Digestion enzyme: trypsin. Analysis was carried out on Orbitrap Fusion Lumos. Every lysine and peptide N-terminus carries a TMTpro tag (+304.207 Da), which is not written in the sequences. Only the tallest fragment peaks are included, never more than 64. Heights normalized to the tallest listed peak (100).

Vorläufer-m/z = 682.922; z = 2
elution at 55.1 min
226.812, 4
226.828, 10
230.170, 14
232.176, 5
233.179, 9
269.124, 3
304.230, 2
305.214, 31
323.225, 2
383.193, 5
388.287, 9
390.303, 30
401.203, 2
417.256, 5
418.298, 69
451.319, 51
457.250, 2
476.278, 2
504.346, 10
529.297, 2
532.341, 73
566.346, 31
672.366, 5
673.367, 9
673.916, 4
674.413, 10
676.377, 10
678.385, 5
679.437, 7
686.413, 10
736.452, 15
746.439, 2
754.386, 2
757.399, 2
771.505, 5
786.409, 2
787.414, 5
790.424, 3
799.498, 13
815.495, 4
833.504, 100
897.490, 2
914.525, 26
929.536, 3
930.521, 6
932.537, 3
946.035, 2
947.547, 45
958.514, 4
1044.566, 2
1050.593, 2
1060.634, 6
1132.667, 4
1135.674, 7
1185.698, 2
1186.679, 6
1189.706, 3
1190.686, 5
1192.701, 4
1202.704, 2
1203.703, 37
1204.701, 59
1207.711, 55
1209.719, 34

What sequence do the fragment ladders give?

With m/z 682.922 and charge 2+, the precursor has a neutral mass of 1363.829 Da.

y series, reading in from the C-terminus, initial value water plus a proton (19.018):
y1 451.319: +432.301 = K(+304.21)
y2 566.346: +115.027 = D
y3 679.437: +113.091 = L/I
y4 736.452: +57.015 = G
y5 833.504: +97.052 = P
y6 947.547: +114.043 = N
The gap from the last y ion to the whole peptide (MH+) is 417.29, which corresponds to L/I with the terminal +304.21

Here is the b series, read from the N-terminus and starting from a proton (1.007):
b1 418.298: +417.291 = L/I with the terminal +304.21
b2 532.341: +114.043 = N
b4 686.413: +154.072 = a gap that may be G + P (this step gives no order)
b5 799.498: +113.085 = L/I
b6 914.525: +115.027 = D
Mass difference, last b ion to MH+ minus H2O: 432.30 = K(+304.21)

This spectrum was matched to INPGIDK, which has a computed mass of 1363.832 Da. The ladders do not distinguish L from I.

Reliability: very strong, 99%
Peak annotations: internal-NPG (269.124), whole tag (305.214), internal-PGID (383.193), a(1) (390.303), y(5)++ (417.256), b(1) (418.298), y(1) (451.319), a(2) (504.346), b(2) (532.341), y(2) (566.346), precursor-H2O++ (673.916), precursor-NH3++ (674.413), y(3) (679.437), b(4) (686.413), y(4) (736.452), a(5) (771.505), b(5) (799.498), y(5)-H2O (815.495), y(5) (833.504), b(6) (914.525), y(6)-H2O (929.536), y(6)-NH3 (930.521), y(6) (947.547)